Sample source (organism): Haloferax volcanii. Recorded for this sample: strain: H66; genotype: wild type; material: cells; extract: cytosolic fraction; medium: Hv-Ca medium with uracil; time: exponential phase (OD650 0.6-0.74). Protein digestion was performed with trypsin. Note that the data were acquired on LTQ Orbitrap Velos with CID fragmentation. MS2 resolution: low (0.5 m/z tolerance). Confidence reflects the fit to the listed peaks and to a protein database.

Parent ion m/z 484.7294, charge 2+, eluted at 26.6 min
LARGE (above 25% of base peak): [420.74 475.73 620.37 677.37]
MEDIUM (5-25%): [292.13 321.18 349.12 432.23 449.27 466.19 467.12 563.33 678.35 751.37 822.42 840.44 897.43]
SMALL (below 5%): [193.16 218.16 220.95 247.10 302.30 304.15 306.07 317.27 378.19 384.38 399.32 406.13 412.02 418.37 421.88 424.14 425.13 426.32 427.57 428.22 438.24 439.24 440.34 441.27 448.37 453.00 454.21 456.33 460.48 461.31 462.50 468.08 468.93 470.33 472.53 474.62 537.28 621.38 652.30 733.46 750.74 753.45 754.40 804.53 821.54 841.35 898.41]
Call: AGYGGMDVAK
Chance of being right: 99%
Alternatives: -
Formula: C41H65N11O14S; Monoisotopic mass: 967.4433 Da; Mass error: +1.0 ppm; Intensity explained: 82%; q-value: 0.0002; Neutral mass: 967.444 Da; Residues whose order the peaks leave open: none
What each peak is: 218.16: y2, 292.13: b3, 317.27: y3, 321.18: a4, 349.12: b4, 406.13: b5, 420.74: y8++, 432.23: y4, 449.27: y9++, 475.73: precursor-H2O++, 537.28: b6, 563.33: y5, 620.37: y6, 621.38: y6 isotope, 652.30: b7, 677.37: y7, 678.35: y7 isotope, 733.46: b8-H2O, 751.37: b8, 822.42: b9, 840.44: y8, 841.35: y8 isotope, 897.43: y9, 898.41: y9 isotope